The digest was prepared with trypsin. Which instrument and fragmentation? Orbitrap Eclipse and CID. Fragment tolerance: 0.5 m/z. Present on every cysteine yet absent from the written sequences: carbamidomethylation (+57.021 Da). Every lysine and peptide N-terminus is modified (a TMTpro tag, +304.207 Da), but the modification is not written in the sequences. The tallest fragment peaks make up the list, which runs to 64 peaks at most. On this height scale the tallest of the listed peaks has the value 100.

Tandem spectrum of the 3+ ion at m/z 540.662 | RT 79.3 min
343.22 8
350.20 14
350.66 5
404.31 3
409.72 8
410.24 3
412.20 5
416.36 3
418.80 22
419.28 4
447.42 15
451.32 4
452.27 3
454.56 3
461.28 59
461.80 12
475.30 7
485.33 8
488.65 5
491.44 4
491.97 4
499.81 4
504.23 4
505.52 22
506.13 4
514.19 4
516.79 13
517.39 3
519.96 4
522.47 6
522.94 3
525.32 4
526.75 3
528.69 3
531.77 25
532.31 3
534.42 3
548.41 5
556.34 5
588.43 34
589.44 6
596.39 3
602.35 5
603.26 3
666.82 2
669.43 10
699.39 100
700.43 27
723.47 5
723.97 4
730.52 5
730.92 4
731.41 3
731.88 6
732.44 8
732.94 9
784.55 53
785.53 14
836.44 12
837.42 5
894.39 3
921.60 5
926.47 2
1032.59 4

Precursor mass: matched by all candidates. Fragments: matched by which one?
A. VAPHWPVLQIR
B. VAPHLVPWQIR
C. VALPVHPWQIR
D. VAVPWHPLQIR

C, namely VALPVHPWQIR. Matched fragment ions of the b and y series: 6 for A, 12 for B, 17 for C and 6 for D.

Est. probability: 0.99
Ion assignments: [(350.20, "y5^2"), (404.31, "b1"), (416.36, "y3"), (418.80, "y6^2"), (447.42, "a2"), (461.28, "b6^2"), (475.30, "b2"), (516.79, "y8^2"), (588.43, "b3"), (589.44, "b3 iso1"), (602.35, "y4"), (699.39, "y5"), (700.43, "y5 iso1"), (723.47, "b10^2"), (784.55, "b5"), (785.53, "b5 iso1"), (836.44, "y6"), (837.42, "y6 iso1"), (921.60, "b6"), (1032.59, "y8")]